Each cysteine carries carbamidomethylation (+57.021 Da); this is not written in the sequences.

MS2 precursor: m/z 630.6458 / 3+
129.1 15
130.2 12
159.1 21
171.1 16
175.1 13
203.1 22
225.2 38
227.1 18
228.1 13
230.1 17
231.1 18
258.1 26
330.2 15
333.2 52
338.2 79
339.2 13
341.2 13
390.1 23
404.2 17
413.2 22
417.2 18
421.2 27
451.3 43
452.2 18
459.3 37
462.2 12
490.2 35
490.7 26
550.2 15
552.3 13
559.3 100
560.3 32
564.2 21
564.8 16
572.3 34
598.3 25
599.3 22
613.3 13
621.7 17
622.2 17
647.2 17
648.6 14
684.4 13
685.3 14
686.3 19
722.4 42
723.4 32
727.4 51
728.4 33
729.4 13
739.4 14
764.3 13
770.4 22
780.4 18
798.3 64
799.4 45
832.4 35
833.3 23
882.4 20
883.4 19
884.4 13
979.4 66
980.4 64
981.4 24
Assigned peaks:
- 559.3: y4
- 338.2: b3
- 979.4: y7
- 798.3: b7
- 333.2: y2
- 727.4: b6
- 451.3: b4
- 722.4: y5
- 225.2: b2
- 490.2: y7²⁺
- 560.3: y4 iso1
- 598.3: b5
- 159.1: Imm-W
- 882.4: y6
- 780.4: b7-H2O
- 452.2: b4 iso1
- 129.1: y1-H2O
- 462.2: y3
Suggested sequence: SHLLFEALPCYPEWK
Reliability: 99%
Could also be: none
Modified residues: only the fixed ones
Precursor error: -1.4 ppm
Intensity explained: 43%
Bond coverage: 12 of 14
From protein: Sulfotransferase (Tery_2110, Q113H8)
Position in protein: 98-112
Taxon: Trichodesmium erythraeum
Observed mass: 1888.916 Da
Residues the ladder does not order: S1-H2, W14-K15

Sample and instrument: Sample from Trichodesmium erythraeum IMS101. The sample: strain: IMS101. The peptides result from digestion with trypsin. The instrument was Orbitrap Fusion. Fragment tolerance: 0.5 m/z.